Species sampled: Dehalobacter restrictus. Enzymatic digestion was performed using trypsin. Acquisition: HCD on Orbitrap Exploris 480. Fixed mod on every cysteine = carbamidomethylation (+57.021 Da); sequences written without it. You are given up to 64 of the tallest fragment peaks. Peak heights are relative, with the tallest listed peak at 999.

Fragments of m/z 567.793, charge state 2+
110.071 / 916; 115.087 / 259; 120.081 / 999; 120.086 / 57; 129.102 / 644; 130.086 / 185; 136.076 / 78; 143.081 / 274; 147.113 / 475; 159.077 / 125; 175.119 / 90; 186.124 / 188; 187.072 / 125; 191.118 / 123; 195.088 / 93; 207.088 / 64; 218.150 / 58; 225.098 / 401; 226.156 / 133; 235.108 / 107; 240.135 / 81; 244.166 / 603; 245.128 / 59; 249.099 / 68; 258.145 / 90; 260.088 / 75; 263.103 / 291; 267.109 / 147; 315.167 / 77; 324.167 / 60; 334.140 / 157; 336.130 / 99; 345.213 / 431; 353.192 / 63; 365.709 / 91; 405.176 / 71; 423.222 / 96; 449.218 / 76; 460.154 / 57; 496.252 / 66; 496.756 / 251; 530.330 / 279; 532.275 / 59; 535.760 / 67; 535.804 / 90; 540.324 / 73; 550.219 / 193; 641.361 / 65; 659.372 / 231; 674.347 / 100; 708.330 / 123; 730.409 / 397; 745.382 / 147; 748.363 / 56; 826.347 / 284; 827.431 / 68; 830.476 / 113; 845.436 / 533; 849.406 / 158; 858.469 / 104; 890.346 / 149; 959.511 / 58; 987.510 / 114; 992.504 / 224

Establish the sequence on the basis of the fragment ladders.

With a charge of 2+, the precursor at m/z 567.793 amounts to 1133.571 Da as a neutral molecule.

y series (read from the C-terminus; start 19.018, water plus a proton):
y1 147.113: +128.095 = K
y3 345.213: +198.100 = a gap that fits P + T (order open)
y5 530.330: +185.117 = a gap that fits G + K (order open)
y6 659.372: +129.042 = E
y7 730.409: +71.037 = A
y8 845.436: +115.027 = D
y9 992.504: +147.068 = F
Remaining mass between the last y ion and MH+: 142.07 = a mass that would fit A + A

b ladder (N-terminus first), start = proton (1.007):
b2 143.081: +142.074 = a mass that would fit A + A
b4 405.176: +262.095 = a gap that fits D + F, or M + M (order open)

Combined: [142.074 Da]FDAE[185.117 Da][198.100 Da]K. These steps give only the mass of each gap.

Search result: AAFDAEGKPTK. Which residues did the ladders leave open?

The gap of 142.074 is AA, calculated 142.074.
The gap of 185.117 is GK, calculated 185.116.
The gap of 198.100 is PT, calculated 198.100.
Its calculated mass is 1133.572 Da, and the precursor gives 1133.571.

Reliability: 98%
Peak assignments: imm. F at 120.08, y1-18 at 129.10, y8 at 845.44, y1 at 147.11, y3 at 345.21, y7 at 730.41, internal FD at 263.10, y5 at 530.33, b2 at 143.08, a2 at 115.09, y9(2+) at 496.76, y6 at 659.37, y9 at 992.50, internal GK at 186.12, y1-17 at 130.09, internal AFD at 334.14, internal KP at 226.16, internal DA-28 at 159.08, internal DA at 187.07, internal FD-28 at 235.11, y8(2+) at 423.22, y7(2+) at 365.71, internal EGK at 315.17, b4 at 405.18, y8-18 at 827.43, y6-18 at 641.36, y10(2+) at 532.28